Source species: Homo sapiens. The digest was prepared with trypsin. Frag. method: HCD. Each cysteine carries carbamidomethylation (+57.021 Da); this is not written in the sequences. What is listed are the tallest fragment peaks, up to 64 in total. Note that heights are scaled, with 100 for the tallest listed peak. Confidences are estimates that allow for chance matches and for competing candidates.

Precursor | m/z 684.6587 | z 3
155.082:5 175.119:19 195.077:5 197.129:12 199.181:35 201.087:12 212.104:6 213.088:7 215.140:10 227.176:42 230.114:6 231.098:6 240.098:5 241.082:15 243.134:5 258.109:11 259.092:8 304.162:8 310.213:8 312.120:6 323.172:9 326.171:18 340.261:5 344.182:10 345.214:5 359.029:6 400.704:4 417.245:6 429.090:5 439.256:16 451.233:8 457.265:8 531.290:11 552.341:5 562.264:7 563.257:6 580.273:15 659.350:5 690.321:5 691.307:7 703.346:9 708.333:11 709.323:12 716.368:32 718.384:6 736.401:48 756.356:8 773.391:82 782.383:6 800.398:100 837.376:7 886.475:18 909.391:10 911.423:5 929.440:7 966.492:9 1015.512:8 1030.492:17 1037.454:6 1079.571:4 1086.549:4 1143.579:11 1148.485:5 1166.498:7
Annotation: 175.119 [y1], 304.162 [y2], 417.245 [y3], 531.290 [y4], 659.350 [y5], 716.368 [y6], 773.391 [y7], 886.475 [y8], 1015.512 [y9], 1086.549 [y10], 258.109 [b2], 580.273 [b6], 708.333 [b7], 837.376 [b8], 1037.454 [b10], 1166.498 [b11], 240.098 [b2-H2O], 241.082 [b2-NH3], 562.264 [b6-H2O], 690.321 [b7-H2O], 691.307 [b7-NH3], 1148.485 [b11-H2O], 230.114 [a2], 323.172 [internal PGPA], 451.233 [internal PGPAQ]
Sequence: QEPGPAQEEAELGGQNLER
Probability correct: 99%
Not ruled out: none
Mods: none
Chemical formula: C84H134N26O34
Precursor error: -0.6 ppm
Explained intensity: 39%
Bonds covered: 14 of 18
Protein match: Break repair meiotic recombinase recruitment factor 1 (BRME1, Q0VDD7)
Location: 450-468
Protein's organism: Homo sapiens
Order not shown by the fragments: Q1-E2, P3-A6